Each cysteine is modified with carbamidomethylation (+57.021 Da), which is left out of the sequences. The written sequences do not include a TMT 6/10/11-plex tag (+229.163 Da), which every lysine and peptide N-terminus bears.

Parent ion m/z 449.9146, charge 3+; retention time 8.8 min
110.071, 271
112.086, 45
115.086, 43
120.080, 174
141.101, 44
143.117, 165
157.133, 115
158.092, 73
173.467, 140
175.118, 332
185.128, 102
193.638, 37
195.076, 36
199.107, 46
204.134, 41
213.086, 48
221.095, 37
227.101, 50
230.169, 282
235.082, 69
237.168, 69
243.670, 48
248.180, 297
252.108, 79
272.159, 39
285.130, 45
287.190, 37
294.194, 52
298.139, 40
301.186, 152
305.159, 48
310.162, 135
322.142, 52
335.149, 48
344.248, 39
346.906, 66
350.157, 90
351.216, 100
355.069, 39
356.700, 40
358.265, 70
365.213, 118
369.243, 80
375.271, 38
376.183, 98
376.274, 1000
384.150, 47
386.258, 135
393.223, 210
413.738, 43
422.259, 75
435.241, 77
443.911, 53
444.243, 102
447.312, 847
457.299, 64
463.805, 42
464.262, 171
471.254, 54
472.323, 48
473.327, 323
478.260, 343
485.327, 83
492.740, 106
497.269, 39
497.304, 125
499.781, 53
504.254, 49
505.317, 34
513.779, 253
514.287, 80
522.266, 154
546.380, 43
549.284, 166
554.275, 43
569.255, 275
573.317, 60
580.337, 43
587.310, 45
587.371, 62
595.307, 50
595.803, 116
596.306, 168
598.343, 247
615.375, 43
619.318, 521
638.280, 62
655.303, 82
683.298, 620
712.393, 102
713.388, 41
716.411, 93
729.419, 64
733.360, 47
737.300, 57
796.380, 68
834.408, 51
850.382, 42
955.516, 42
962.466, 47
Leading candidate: RQTNPEAFR
Confidence: secure
Close rivals: none found
PTMs: only the fixed ones | Calculated monoisotopic mass: 1346.7258 Da | Error: -2.8 ppm | Share of listed intensity explained: 32% | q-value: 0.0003 | Protein match: Mitochondrial carrier protein (CTHT_0007260, G0RYM9) | Residues: 152-160 | Organism: Chaetomium thermophilum | Order not shown by the fragments: none
Assignments: y_5 (619.318); b_6^2 (478.260); y_1 (175.118); intact tag (230.169); b_7^2 (513.779); b_3-NH3 (598.343); y_3 (393.223); immonium F (120.080); y_4 (522.266); y_5^2 (310.162); b_2-NH3 (497.304); b_4^2 (365.213); b_4-NH3 (712.393); precursor-NH3^3 (444.243); y_1-NH3 (158.092); b_4 (729.419); precursor-H2O^3 (443.911); y_7 (834.408); y_4-H2O (504.254); y_2-NH3 (305.159); y_6 (733.360); y_8 (962.466); b_8^2 (587.310); immonium R-NH3 (112.086); b_3 (615.375); b_5^2 (413.738); b_6 (955.516); b_4-NH3^2 (356.700); int(PEA) (298.139); b_1^2 (193.638)

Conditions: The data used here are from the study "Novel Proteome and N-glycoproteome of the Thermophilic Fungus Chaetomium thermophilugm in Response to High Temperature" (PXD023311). The biological source of the sample is Thermochaetoides thermophila. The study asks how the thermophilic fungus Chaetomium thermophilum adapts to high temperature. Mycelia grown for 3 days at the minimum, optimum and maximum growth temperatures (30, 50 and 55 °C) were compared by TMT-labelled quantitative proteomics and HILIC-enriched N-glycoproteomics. The sample: strain: CGMCC 3.17990; material: mycelium; medium: CCM medium; time: 3 days growth; temperature: 30, 50 and 55 °C mixed in one TMT set; fraction: 6. The digesting enzyme was trypsin. The measurements used Q Exactive Plus as the mass spectrometer and HCD for fragmentation.